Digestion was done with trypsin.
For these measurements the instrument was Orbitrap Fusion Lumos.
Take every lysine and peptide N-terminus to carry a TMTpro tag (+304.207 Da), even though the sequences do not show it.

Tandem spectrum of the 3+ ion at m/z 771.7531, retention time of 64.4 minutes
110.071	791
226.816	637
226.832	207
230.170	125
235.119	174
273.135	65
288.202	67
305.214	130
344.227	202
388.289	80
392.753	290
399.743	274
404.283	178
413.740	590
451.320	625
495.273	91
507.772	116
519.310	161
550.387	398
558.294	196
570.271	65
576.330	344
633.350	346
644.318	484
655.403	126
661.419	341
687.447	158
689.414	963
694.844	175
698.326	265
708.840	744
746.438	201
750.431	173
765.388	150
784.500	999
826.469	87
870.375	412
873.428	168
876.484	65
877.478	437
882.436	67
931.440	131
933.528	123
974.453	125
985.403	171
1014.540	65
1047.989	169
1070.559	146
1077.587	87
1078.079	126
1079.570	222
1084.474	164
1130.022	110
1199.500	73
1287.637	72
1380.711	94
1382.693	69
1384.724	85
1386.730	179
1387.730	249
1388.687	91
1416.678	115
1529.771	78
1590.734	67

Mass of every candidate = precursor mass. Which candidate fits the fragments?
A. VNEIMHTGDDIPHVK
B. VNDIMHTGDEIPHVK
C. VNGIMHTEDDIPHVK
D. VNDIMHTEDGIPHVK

Which one? B, VNDIMHTGDEIPHVK. Ion matches (b and y): 12 for A, 20 for B, 12 for C and 18 for D.

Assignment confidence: near certain
Peak assignments: 784.500 y_4, 110.071 imm(H), 708.840 b_10²⁺, 451.320 y_1, 644.318 b_9²⁺, 877.478 b_5, 550.387 y_2, 633.350 b_3, 392.753 y_4²⁺, 344.227 y_3²⁺, 746.438 b_4, 558.294 b_7²⁺, 404.283 b_1, 235.119 PH internal, 873.428 b_13-H2O²⁺, 687.447 y_3, 765.388 b_11²⁺, 305.214 tag ion, 507.772 b_6²⁺, 1416.678 b_10, 1388.687 a_10, 1529.771 b_11, 1287.637 b_9, 882.436 b_13²⁺, 1014.540 b_6
Probably mixed in: VDGLHYFSDNKDVDGDQTYMR (4+, m/z 771.63): 519.310 b_2, 570.271 y_4, 576.330 b_3, 689.414 b_4, 698.326 y_5, 826.469 b_5, 870.375 y_7, 985.403 y_8, 1084.474 y_9, 1199.500 y_10